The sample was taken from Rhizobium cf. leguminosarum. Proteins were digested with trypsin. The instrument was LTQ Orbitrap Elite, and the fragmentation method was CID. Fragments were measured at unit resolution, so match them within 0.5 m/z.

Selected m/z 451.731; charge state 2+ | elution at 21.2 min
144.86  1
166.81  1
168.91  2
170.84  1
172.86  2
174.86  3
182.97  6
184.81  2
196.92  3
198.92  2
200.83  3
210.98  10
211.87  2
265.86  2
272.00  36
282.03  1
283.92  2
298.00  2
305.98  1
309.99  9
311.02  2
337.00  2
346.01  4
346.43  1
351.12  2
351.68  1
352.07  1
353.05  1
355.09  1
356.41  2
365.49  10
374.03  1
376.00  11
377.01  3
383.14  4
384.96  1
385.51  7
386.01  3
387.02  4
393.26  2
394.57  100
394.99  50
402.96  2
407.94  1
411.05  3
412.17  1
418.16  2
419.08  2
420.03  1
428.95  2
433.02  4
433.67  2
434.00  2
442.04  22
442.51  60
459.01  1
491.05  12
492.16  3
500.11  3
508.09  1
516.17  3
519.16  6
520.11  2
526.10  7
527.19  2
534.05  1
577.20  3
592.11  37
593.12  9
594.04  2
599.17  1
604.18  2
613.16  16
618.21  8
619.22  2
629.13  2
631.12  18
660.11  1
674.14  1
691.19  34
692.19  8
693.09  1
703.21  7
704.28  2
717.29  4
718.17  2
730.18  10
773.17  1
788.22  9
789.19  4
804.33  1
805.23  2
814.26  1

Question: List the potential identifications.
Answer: TATEIDPR (0.90)

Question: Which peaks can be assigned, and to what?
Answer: b(2) 172.86; y(1) 174.86; y(2) 272.00; y(6)(2+) 365.49; y(3) 387.02; precursor-H2O(2+) 442.51; y(4) 500.11; b(5) 516.17; b(6)-H2O 613.16; y(5) 629.13; b(6) 631.12; y(6) 730.18

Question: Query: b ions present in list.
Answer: b2, b5 and b6.

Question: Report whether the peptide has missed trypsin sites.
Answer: Zero missed sites.